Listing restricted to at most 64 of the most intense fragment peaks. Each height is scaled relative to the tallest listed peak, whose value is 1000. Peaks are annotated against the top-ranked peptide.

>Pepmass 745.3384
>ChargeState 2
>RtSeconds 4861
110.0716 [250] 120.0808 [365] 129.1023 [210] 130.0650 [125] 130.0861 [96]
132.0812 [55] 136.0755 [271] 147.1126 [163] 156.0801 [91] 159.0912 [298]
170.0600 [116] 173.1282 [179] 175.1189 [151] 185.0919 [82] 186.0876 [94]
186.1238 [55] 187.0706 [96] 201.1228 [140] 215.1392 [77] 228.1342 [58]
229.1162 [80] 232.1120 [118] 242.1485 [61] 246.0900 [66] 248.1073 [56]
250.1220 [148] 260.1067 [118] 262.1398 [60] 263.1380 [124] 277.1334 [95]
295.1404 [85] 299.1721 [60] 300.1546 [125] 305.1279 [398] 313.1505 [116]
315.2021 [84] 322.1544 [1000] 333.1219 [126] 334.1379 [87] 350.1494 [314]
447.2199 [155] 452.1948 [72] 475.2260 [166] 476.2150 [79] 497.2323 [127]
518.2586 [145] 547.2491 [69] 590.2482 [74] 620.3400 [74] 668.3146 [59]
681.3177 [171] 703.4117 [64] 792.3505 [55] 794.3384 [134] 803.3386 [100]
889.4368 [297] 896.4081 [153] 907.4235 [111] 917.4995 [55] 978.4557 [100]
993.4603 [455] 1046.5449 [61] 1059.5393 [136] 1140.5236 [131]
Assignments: 147.11 is y1 +K, 262.14 is y2 +D, 447.22 is y4 +NA, 518.26 is y5 +A, 681.32 is y6 +Y, 896.41 is y8 +SQ, 993.46 is y9 +P, 497.23 is y9++, 1140.52 is y10 +F, 350.15 is b2 +WY, 129.10 is y1-H2O, 130.09 is y1-NH3, 322.15 is a2, 185.09 is PS internal, 186.09 is AN internal, 187.07 is AD internal, 295.14 is PSQ-H2O internal, 313.15 is PSQ internal, 476.22 is PSQY internal, 547.25 is PSQYA internal, 120.08 is immonium F, 136.08 is immonium Y, 159.09 is immonium W
Sequence: WYFPSQYANADK (confidence 99%)
Modified residues: none
Elemental formula: C71H92N16O20
Calculated monoisotopic mass: 1488.6674 Da
Precursor error: -3.4 ppm
Order not shown by the fragments: W1-Y2, S5-Q6, N9-A10

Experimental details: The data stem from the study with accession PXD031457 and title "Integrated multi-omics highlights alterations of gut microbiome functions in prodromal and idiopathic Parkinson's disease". Protein digestion was performed with trypsin. Acquired on Q Exactive HF.